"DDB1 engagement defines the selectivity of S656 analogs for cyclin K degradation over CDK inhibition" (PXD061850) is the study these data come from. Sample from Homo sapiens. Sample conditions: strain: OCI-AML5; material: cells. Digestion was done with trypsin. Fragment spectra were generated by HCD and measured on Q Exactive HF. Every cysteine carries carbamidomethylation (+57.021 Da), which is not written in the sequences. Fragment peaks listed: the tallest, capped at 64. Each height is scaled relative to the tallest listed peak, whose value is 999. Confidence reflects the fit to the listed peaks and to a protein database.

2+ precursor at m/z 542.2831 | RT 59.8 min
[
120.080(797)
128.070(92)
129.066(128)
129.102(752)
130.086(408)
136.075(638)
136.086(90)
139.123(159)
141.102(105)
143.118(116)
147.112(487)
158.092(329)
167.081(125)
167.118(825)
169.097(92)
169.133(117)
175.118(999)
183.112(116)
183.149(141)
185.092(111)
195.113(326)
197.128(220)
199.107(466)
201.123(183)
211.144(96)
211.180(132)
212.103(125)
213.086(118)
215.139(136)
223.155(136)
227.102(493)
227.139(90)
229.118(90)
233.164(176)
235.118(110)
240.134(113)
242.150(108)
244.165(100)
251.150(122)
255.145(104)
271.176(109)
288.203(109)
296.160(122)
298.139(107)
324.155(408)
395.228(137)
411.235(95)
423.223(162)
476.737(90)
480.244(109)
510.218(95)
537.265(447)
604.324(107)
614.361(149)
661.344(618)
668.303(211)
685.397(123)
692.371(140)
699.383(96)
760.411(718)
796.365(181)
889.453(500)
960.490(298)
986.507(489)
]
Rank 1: (+26)-AQHQLGEFK (confidence 25%); else PTPKDPCLR (confidence 15%)
Peak assignments, taking the likeliest candidate: imm. F 120.080, y1-18 129.102, b6 661.344, y8 986.507, y1 147.112, y1-17 130.086, y3 423.223, y4 480.244, b5 604.324